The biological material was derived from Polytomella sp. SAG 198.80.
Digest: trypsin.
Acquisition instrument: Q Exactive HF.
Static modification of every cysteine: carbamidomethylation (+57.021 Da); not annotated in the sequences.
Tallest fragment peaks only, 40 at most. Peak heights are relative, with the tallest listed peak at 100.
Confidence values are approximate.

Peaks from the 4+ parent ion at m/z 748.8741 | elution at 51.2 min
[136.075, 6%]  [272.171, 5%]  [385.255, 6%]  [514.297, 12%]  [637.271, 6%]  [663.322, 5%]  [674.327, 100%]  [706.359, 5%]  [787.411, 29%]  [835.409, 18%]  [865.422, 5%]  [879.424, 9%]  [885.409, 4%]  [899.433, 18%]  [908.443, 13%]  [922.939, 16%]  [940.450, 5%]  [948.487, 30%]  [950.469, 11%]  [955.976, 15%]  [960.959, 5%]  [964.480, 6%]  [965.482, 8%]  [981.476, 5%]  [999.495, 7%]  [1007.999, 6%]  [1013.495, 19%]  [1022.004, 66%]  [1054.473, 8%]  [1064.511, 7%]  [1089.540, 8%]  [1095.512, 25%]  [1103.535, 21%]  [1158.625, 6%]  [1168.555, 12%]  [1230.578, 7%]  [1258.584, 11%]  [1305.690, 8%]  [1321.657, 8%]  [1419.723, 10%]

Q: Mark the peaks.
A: 272.17 [y2], 385.26 [y3], 514.30 [y4], 674.33 [y5], 787.41 [y6], 950.47 [y7], 1064.51 [y8], 1321.66 [y11], 706.36 [b6], 835.41 [b7], 948.49 [b8], 1158.63 [b10], 1305.69 [b11], 1419.72 [b12], 908.44 [b16(2+)], 1022.00 [b18(2+)], 1103.54 [b19(2+)], 899.43 [b16-H2O(2+)], 955.98 [b17-H2O(2+)], 1013.50 [b18-NH3(2+)], 663.32 [int(PWHEI)], 136.08 [Y immonium]

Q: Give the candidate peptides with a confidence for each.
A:
#1 VVSPWHEIPLFNHDGSLNYICEIPR, 0.99